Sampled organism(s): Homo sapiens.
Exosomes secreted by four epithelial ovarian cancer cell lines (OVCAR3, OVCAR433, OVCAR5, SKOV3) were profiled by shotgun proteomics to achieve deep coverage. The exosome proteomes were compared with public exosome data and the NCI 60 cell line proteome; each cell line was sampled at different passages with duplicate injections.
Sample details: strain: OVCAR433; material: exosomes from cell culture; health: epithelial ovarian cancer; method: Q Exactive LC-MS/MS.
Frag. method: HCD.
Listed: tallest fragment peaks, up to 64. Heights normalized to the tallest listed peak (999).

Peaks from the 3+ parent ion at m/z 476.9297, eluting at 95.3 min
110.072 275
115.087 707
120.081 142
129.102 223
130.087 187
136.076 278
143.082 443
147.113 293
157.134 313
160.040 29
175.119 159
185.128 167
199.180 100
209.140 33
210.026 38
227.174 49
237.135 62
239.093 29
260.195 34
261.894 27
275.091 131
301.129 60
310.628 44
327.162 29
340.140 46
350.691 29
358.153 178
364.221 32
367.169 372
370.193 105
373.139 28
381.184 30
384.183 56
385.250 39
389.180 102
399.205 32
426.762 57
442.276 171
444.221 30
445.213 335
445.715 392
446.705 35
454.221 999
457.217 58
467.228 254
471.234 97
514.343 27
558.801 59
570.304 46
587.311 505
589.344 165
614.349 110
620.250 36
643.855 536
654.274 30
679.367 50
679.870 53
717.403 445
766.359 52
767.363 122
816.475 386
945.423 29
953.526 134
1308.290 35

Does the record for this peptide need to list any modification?
No reportable modification.

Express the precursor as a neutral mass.
A neutral mass of 1427.767 Da follows from (m/z − 1.00728) × 3.

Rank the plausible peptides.
1) AALGYHVQFGPLR (0.99)

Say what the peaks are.
115.09 a2, 643.86 y11(2+), 587.31 y10(2+), 717.40 y6, 143.08 b2, 816.48 y7, 157.13 AL-28 internal, 136.08 Y immonium, 110.07 H immonium, 358.15 GYH internal, 442.28 y4, 185.13 AL internal, 589.34 y5, 175.12 y1, 120.08 F immonium, 953.53 y8, 471.23 LGYH internal, 237.14 HV internal, 301.13 YH internal, 558.80 y9(2+), 457.22 GYHV internal, 679.87 y12(2+) M+1, 679.37 y12(2+), 385.25 y3, 209.14 HV-28 internal, 350.69 y6-17(2+)

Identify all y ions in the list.
y1, y3, y4, y5, y6, y7, y8, y9, y10, y11 and y12.